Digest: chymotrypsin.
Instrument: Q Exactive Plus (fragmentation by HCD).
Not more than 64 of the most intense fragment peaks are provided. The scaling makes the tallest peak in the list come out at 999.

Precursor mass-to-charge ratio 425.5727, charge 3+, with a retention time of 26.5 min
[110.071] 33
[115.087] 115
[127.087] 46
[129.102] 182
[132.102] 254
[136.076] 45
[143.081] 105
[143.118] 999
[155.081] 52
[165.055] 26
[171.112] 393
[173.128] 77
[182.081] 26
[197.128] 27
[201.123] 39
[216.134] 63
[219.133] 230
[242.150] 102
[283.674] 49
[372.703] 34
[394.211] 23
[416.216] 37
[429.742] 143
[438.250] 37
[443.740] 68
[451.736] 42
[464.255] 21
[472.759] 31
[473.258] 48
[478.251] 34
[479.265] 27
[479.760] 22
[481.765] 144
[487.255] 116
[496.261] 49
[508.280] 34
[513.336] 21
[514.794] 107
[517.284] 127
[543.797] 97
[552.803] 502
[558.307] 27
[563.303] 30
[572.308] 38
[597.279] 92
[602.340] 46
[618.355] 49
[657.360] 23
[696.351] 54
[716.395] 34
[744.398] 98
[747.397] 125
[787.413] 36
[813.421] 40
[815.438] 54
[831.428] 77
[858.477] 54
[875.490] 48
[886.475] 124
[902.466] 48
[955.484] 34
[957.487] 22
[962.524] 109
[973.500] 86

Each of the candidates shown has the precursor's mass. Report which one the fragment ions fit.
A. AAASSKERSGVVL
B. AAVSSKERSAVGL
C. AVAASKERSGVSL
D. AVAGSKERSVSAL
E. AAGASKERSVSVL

Answer: C
Matched b and y ions stand at 4 for A, 8 for B, 15 for C, 9 for D and 5 for E.

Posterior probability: 99%
Annotation: int. AA-CO 115.087 | y1 132.102 | int. AA 143.081 | a2 143.118 | b2 171.112 | y2-H2O 201.123 | int. SK 216.134 | y2 219.133 | b3 242.150 | int. ASKE 416.216 | y8++ 438.250 | y9-H2O++ 472.759 | y9++ 481.765 | y10-H2O++ 508.280 | y10++ 517.284 | y11-H2O++ 543.797 | y11++ 552.803 | b12-H2O++ 563.303 | b12++ 572.308 | y12++ 602.340 | y6 618.355 | b7 657.360 | y7 747.397 | y8 875.490 | y9 962.524